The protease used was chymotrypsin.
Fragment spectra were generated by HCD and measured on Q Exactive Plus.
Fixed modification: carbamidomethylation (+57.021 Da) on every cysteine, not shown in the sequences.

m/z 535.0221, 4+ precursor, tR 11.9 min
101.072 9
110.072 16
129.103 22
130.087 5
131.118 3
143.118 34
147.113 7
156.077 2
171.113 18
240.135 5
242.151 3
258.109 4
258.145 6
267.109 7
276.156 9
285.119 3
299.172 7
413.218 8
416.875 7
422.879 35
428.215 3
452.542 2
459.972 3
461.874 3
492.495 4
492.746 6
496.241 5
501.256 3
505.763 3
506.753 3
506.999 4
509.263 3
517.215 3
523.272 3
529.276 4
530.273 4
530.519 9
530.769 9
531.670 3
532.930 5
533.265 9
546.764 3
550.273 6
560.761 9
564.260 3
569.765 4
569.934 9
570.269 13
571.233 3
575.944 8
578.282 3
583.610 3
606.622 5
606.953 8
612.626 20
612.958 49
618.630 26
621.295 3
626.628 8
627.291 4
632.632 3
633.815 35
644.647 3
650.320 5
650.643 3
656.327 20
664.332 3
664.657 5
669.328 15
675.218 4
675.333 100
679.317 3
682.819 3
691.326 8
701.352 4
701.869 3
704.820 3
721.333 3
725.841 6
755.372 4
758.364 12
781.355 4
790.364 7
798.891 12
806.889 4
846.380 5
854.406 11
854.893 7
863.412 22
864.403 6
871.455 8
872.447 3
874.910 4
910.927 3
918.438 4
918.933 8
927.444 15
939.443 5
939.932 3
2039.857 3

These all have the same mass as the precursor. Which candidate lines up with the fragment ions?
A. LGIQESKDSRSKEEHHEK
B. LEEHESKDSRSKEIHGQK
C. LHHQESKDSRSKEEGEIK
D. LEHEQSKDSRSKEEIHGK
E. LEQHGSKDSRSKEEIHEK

Option A, LGIQESKDSRSKEEHHEK.

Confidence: 0.99
Annotation: 147.113 (y1 +K); 276.156 (y2 +E); 413.218 (y3 +H); 550.273 (y4 +H); 679.317 (y5 +E); 633.815 (y10^2); 422.879 (y10^3); 691.326 (y11^2 +D); 755.372 (y12^2 +K); 798.891 (y13^2 +S); 532.930 (y13^3); 863.412 (y14^2 +E); 575.944 (y14^3); 927.444 (y15^2 +Q); 618.630 (y15^3); 656.327 (y16^3 +I); 492.495 (y16^4); 675.333 (y17^3 +G); 506.753 (y17^4); 171.113 (b2 +LG); 871.455 (b8); 664.332 (b17^3); 129.103 (y1-18); 130.087 (y1-17); 258.145 (y2-18); 918.438 (y7-18); 682.819 (y11-17^2); 854.893 (y14-17^2); 918.933 (y15-17^2); 143.118 (a2); 530.519 (precursor-18^4); 530.769 (precursor-17^4); 242.151 (internal IQ); 258.109 (internal QE); 267.109 (internal EH); 299.172 (internal GIQ); 428.215 (internal GIQE); 101.072 (imm Q); 110.072 (imm H); 492.746 (y16^4 13C); 506.999 (y17^4 13C); 533.265 (y13^3 13C)